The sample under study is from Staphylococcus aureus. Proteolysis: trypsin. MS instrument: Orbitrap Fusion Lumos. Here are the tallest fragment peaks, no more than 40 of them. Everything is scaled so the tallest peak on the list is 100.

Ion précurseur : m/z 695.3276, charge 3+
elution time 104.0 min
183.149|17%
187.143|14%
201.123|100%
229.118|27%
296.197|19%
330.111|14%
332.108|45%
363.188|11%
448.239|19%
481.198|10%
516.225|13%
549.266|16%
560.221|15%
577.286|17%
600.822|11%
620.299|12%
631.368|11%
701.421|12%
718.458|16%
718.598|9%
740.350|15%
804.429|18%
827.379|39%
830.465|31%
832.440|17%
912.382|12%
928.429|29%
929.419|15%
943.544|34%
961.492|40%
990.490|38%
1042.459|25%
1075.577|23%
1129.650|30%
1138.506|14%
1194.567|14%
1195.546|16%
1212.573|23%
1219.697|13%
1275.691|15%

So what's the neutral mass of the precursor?
2082.961 Da, i.e. (m/z − 1.00728) × 3.

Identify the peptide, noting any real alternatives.
#1 DITDDIAQGLNTSYETAEK (prob. 99%)

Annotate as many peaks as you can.
201.123: a2, 229.118: b2, 332.108: TDD internal, 448.239: y4, 560.221: b5, 577.286: y5, 740.350: y6, 827.379: y7, 912.382: b9-NH3, 928.429: y8, 929.419: b9, 1042.459: y9, 1194.567: y11-H2O, 1195.546: y11-NH3, 1212.573: y11
Likely co-fragmented peptide: EMSVLELNDLVK, charge 2, m/z 695.37; its peaks: 701.421: y6, 830.465: y7, 943.544: y8, 1129.650: y10